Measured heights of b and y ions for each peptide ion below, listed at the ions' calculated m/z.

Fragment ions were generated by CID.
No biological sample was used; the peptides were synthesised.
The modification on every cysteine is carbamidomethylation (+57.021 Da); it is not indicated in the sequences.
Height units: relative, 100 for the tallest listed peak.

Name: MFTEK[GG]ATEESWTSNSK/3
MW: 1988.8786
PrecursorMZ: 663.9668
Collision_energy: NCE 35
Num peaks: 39
234.14 5 y(2)
268.64 1 y(5)^2+
279.12 12 b(2)
348.19 8 y(3)
361.68 3 y(6)^2+
376.18 1 b(5)^2+
380.16 5 b(3)
405.19 4 y(7)^2+
411.69 3 b(6)^2+
435.22 28 y(4)
462.22 4 b(7)^2+
469.71 5 y(8)^2+
509.21 7 b(4)
526.74 13 b(8)^2+
534.24 10 y(9)^2+
536.27 64 y(5)
584.76 23 y(10)^2+
591.26 15 b(9)^2+
620.28 22 y(11)^2+
634.78 30 b(10)^2+
722.35 35 y(6)
727.82 15 b(11)^2+
741.35 13 y(12)^2+
751.34 13 b(5)
778.34 17 b(12)^2+
805.87 9 y(13)^2+
809.38 30 y(7)
822.38 19 b(6)
856.39 100 y(14)^2+
878.88 12 b(14)^2+
922.39 4 b(15)^2+
923.43 8 b(7)
929.93 66 y(15)^2+
938.42 20 y(8)
1052.47 4 b(8)
1067.46 6 y(9)
1168.51 2 y(10)
1181.51 5 b(9)
1268.55 2 b(10)

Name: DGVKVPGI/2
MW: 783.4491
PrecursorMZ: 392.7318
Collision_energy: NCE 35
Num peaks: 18
132.10 8 y(1)
173.06 6 b(2)
189.12 5 y(2)
200.61 5 b(4)^2+
272.12 10 b(3)
286.18 100 y(3)
298.67 6 b(6)^2+
306.71 4 y(6)^2+
327.18 4 b(7)^2+
335.22 4 y(7)^2+
385.24 5 y(4)
400.22 8 b(4)
499.29 73 b(5)
513.34 40 y(5)
596.34 5 b(6)
612.41 12 y(6)
653.36 30 b(7)
669.43 1 y(7)

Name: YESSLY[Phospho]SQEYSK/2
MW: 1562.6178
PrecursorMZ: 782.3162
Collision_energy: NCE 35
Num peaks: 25
234.14 3 y(2)
293.11 29 b(2)
371.17 1 y(6)^2+
380.15 11 b(3)
397.21 13 y(3)
467.18 2 b(4)
526.25 10 y(4)
549.23 7 y(8)^2+
580.26 11 b(5)
592.75 3 y(9)^2+
636.26 35 y(10)^2+
654.31 7 y(5)
700.78 4 y(11)^2+
741.34 44 y(6)
823.29 11 b(6)
910.32 2 b(7)
984.37 100 y(7)
1038.38 5 b(8)
1097.46 26 y(8)
1167.42 9 b(9)
1184.49 35 y(9)
1271.52 71 y(10)
1330.49 10 b(10)
1400.56 1 y(11)
1417.52 2 b(11)

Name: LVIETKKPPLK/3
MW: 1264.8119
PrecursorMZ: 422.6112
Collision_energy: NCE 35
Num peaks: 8
213.16 13 b(2)
406.27 8 y(7)^2+
454.30 3 y(4)
455.29 2 b(4)
470.79 2 y(8)^2+
527.34 100 y(9)^2+
560.36 1 b(10)^2+
576.87 13 y(10)^2+

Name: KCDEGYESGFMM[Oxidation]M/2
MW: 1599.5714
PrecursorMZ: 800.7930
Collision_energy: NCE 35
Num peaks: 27
297.09 21 y(2)
377.15 2 b(6)^2+
404.16 4 b(3)
428.13 22 y(3)
441.67 1 b(7)^2+
513.70 2 b(9)^2+
533.20 12 b(4)
575.20 9 y(4)
587.23 4 b(10)^2+
590.22 6 b(5)
632.22 17 y(5)
652.75 38 b(11)^2+
719.26 59 y(6)
726.27 100 b(12)^2+
753.29 53 b(6)
848.30 49 y(7)
882.33 63 b(7)
969.36 34 b(8)
1011.36 10 y(8)
1026.38 17 b(9)
1068.38 15 y(9)
1173.45 48 b(10)
1197.43 4 y(10)
1304.49 56 b(11)
1312.45 3 y(11)
1451.53 2 b(12)
1472.48 2 y(12)

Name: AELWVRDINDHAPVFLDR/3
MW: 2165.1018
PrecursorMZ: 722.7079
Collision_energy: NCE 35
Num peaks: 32
373.71 2 y(6)^2+
403.23 1 y(3)
409.23 2 y(7)^2+
477.76 13 y(8)^2+
500.25 2 b(4)
535.27 4 y(9)^2+
550.30 4 y(4)
592.30 5 y(10)^2+
599.32 3 b(5)
606.80 3 b(10)^2+
649.37 30 y(5)
675.33 55 b(11)^2+
706.35 7 y(12)^2+
710.85 98 b(12)^2+
746.42 100 y(6)
755.42 3 b(6)
784.40 6 y(13)^2+
808.91 7 b(14)^2+
817.46 25 y(7)
833.94 5 y(14)^2+
870.45 19 b(7)
882.45 4 b(15)^2+
926.98 13 y(15)^2+
938.99 4 b(16)^2+
954.52 4 y(8)
983.53 12 b(8)
996.50 23 b(17)^2+
1069.54 2 y(9)
1097.57 3 b(9)
1212.60 15 b(10)
1349.66 2 b(11)
1420.70 2 b(12)

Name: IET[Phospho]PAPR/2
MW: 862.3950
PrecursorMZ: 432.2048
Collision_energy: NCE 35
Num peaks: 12
175.12 2 y(1)
220.63 2 y(4)^2+
243.13 40 b(2)
272.17 24 y(2)
311.14 1 y(5)^2+
343.21 6 y(3)
375.66 5 y(6)^2+
424.15 48 b(3)
440.26 100 y(4)
592.24 7 b(5)
621.28 53 y(5)
750.32 9 y(6)

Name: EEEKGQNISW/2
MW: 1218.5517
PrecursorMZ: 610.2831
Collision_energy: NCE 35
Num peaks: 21
205.10 33 y(1)
259.09 3 b(2)
292.13 100 y(2)
388.14 2 b(3)
405.21 9 y(3)
408.18 2 b(7)^2+
464.72 5 b(8)^2+
481.24 4 y(8)^2+
508.24 20 b(9)^2+
516.23 5 b(4)
519.26 26 y(4)
545.76 2 y(9)^2+
573.25 16 b(5)
647.31 2 y(5)
701.31 14 b(6)
704.34 6 y(6)
815.35 7 b(7)
832.43 7 y(7)
928.44 56 b(8)
961.47 7 y(8)
1015.47 33 b(9)

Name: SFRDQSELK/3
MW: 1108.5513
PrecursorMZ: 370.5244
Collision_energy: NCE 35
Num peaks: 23
130.60 3 y(2)^2+
147.11 5 y(1)
196.11 4 b(3)^2+
235.11 18 b(2)
238.64 4 y(4)^2+
253.62 26 b(4)^2+
260.20 37 y(2)
302.67 3 y(5)^2+
317.65 14 b(5)^2+
360.18 2 y(6)^2+
361.17 6 b(6)^2+
389.24 9 y(3)
391.21 2 b(3)
425.69 8 b(7)^2+
438.23 100 y(7)^2+
476.27 36 y(4)
482.23 4 b(8)^2+
506.24 7 b(4)
511.77 48 y(8)^2+
604.33 4 y(5)
634.29 3 b(5)
719.36 1 y(6)
850.37 2 b(7)

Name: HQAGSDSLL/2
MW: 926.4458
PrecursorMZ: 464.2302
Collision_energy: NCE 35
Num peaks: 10
132.10 3 y(1)
245.19 9 y(2)
332.22 3 y(3)
342.14 8 b(7)^2+
398.68 100 b(8)^2+
447.24 11 y(4)
481.22 6 b(5)
596.24 5 b(6)
683.27 29 b(7)
796.36 98 b(8)

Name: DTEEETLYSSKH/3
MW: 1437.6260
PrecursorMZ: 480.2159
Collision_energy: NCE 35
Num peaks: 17
156.08 3 y(1)
217.08 14 b(2)
229.62 2 y(4)^2+
284.17 3 y(2)
311.15 7 y(5)^2+
346.12 2 b(3)
367.70 3 y(6)^2+
371.20 2 y(3)
418.22 12 y(7)^2+
458.24 17 y(4)
547.26 49 y(9)^2+
604.21 22 b(5)
611.78 100 y(10)^2+
621.30 7 y(5)
642.29 1 b(11)^2+
662.31 3 y(11)^2+
734.38 1 y(6)